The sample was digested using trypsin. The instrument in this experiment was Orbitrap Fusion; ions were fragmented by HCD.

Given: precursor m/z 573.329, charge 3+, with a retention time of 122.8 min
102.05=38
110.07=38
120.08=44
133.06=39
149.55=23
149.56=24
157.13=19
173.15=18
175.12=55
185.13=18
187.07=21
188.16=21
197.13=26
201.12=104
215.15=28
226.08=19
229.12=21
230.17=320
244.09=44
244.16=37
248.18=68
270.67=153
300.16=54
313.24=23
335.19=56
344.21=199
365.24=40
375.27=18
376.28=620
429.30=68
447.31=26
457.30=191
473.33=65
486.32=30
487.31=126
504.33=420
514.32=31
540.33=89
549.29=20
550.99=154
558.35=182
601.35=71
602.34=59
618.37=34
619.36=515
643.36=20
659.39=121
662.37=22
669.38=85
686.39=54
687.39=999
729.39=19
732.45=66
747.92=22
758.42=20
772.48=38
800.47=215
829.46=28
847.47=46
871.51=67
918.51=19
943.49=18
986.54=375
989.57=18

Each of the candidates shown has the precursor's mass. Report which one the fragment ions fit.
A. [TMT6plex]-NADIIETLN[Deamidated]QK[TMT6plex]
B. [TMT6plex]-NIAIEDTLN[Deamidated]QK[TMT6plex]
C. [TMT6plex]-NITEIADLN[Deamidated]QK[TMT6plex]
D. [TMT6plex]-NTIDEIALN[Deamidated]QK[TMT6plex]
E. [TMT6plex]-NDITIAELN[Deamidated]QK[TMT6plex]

[TMT6plex]-NITEIADLN[Deamidated]QK[TMT6plex] (C). Matched ions (b and y): 7 for A, 7 for B, 13 for C, 7 for D and 6 for E.

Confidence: almost certain
Labelled peaks:
ion	m/z
imm(E)	102.05
IA-CO internal	157.13
IA internal	185.13
AD internal	187.07
DL-CO internal	201.12
DL internal	229.12
cleaved tag	230.17
N[Deamidated]Q internal	244.09
y2-NH3++	244.16
IAD internal	300.16
b1	344.21
y1	376.28
a2	429.30
b2	457.30
y2-H2O	486.32
y2-NH3	487.31
y2	504.33
b3-H2O	540.33
b3	558.35
y3-H2O	601.35
y3-NH3	602.34
y3	619.36
a4	659.39
b4-H2O	669.38
b4	687.39
y4	732.45
a5	772.48
b5	800.47
y5-H2O	829.46
y5	847.47
b6	871.51
y6	918.51
b7	986.54